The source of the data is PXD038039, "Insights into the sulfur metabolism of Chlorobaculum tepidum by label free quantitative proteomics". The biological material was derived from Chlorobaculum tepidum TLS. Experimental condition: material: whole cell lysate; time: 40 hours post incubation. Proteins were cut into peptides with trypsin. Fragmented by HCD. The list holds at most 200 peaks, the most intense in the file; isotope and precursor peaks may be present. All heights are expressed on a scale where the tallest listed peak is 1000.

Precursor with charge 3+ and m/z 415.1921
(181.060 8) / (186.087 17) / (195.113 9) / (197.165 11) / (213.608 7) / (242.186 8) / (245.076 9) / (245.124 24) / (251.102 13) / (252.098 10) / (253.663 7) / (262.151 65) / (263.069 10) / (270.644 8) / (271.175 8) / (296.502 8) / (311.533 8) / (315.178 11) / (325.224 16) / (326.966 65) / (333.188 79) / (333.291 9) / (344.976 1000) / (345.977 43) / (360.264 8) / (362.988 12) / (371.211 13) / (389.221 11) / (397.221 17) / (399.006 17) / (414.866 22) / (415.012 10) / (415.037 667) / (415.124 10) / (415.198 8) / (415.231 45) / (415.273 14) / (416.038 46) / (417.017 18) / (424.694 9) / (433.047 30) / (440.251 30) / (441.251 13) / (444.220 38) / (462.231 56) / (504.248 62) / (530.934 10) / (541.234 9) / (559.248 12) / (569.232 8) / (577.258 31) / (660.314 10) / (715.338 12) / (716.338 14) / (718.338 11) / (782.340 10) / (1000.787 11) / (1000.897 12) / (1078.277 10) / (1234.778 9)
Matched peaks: y2 +SR 262.151 | y3 +A 333.188 | y4 +E 462.231 | y5 +D 577.258 | b2 +KL 242.186 | b3 +M[Oxidation] 389.221 | b3++ 195.113 | b4 +D 504.248 | b6 +YD 782.340 | y2-NH3 245.124 | y3-H2O 315.178 | y4-H2O 444.220 | y5-H2O 559.248 | b3-CH4SO 325.224 | b3-H2O 371.211 | b4-CH4SO 440.251 | b6-CH4SO 718.338 | b4-CH4SO isotope 441.251
Proposed sequence: KLM[Oxidation]DYDEASR
Confidence: 99%
PTMs: oxidation on M3; Molecular formula: C51H82N14O20S; Calculated mass: 1242.5551 Da; Mass error: -0.5 ppm; Matched intensity: 18%; Bond coverage: 7 of 9; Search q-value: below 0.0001; Protein's organism: Chlorobaculum tepidum; Order not fixed by the main ion series: K1-L2, S9-R10